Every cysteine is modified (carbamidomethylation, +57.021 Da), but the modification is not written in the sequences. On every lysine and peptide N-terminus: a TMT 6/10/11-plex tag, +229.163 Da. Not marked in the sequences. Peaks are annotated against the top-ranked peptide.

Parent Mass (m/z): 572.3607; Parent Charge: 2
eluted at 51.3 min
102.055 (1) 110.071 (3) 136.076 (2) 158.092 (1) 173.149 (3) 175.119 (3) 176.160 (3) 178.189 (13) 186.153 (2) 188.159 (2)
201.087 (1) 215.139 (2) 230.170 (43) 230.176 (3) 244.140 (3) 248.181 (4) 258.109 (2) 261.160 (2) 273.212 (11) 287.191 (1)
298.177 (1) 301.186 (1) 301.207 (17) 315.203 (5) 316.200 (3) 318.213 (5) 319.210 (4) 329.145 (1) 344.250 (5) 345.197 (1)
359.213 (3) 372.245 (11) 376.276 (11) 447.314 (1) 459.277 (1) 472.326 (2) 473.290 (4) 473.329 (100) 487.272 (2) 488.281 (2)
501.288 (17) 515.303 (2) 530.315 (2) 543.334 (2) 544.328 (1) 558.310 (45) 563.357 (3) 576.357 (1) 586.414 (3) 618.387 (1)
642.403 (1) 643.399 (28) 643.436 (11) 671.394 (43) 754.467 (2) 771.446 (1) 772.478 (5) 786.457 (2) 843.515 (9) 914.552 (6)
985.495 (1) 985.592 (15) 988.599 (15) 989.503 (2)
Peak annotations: imm E (102.055); int AE (201.087); cleaved tag (230.170); int AEG (258.109); a1 (273.212); b1 (301.207); a2 (344.250); b2 (372.245); y1 (376.276); a3 (473.290); y2 (473.329); b3 (501.288); a4 (530.315); b4 (558.310); precursor-18^2+ (563.357); y3 (586.414); a5 (643.399); y4 (643.436); b5 (671.394); y5-18 (754.467); y5 (772.478); y6 (843.515)
Best hit: AAEGIPK
P(correct): 0.99
Alternatives: -
Mods: only the fixed ones | Formula: C46[13C]8H92N10[15N]2O14 | Share of listed intensity explained: 74% | Cleavages seen: 6 of 6 | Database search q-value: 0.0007 | Protein match: Collagen alpha-3(VI) chain (COL6A3, P12111) | Protein positions: 545-551 | Taxon: Homo sapiens | Observed mass: 1142.707 Da

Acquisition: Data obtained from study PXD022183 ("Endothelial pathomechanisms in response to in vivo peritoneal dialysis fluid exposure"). Species: Homo sapiens. Proteolysis was carried out with trypsin. Instrument and fragmentation method: Q Exactive, HCD.